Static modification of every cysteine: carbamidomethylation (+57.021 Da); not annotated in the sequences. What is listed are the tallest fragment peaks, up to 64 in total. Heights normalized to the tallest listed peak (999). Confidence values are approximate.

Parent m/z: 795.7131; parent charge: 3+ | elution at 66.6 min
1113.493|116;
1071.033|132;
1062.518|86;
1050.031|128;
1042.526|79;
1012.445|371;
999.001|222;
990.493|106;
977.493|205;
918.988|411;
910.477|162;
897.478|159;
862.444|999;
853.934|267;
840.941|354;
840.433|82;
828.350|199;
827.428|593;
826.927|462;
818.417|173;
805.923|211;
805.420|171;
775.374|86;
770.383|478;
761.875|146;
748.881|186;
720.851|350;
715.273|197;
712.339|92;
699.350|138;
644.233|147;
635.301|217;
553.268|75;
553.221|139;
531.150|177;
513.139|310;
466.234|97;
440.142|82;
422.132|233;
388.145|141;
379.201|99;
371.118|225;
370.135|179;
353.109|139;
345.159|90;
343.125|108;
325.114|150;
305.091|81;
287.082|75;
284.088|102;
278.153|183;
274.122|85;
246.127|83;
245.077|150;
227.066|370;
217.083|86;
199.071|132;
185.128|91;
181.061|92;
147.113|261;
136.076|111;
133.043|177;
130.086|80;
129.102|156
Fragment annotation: [(129.102, "y1-H2O"), (130.086, "y1-NH3"), (133.043, "Imm-C(cam)"), (147.113, "y1"), (185.128, "int. LA"), (217.083, "a2"), (227.066, "b2-H2O"), (245.077, "b2"), (246.127, "int. CL-CO"), (274.122, "int. CL"), (278.153, "y2"), (284.088, "b3-H2O"), (287.082, "int. GSC-H2O"), (305.091, "int. GSC"), (345.159, "int. CLA"), (371.118, "b4-H2O"), (379.201, "y3"), (466.234, "y4"), (531.150, "b5-H2O"), (553.268, "y5"), (635.301, "y12++"), (644.233, "b6-H2O"), (712.339, "y13-NH3++"), (715.273, "b7-H2O"), (720.851, "y13++"), (761.875, "y14-NH3++"), (770.383, "y14++"), (818.417, "y15-NH3++"), (826.927, "y15++"), (827.428, "y15++ 13C"), (853.934, "y16-NH3++"), (862.444, "y16++"), (910.477, "y17-NH3++"), (918.988, "y17++"), (990.493, "y18-NH3++"), (999.001, "y18++"), (1012.445, "y10"), (1042.526, "y19++"), (1062.518, "y20-NH3++"), (1071.033, "y20++"), (1113.493, "y11")]
Sequences that fit:
1) EDGSCLALVK[+43.0058]RTPSSGMSSTMK - highly likely, 90%
Mods: carbamylation on K10 | Molecular formula: C95H165N29O36S3 | Calculated mass: 2384.1134 Da | Precursor mass error: +1.7 ppm | Explained intensity: 70% | Cleavages seen: 16 of 21 | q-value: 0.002 | Stretches of unproven order: E1-D2, P13-M17

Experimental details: Digestion protease: trypsin. Mass spectrometer Orbitrap Exploris 480, fragmentation HCD.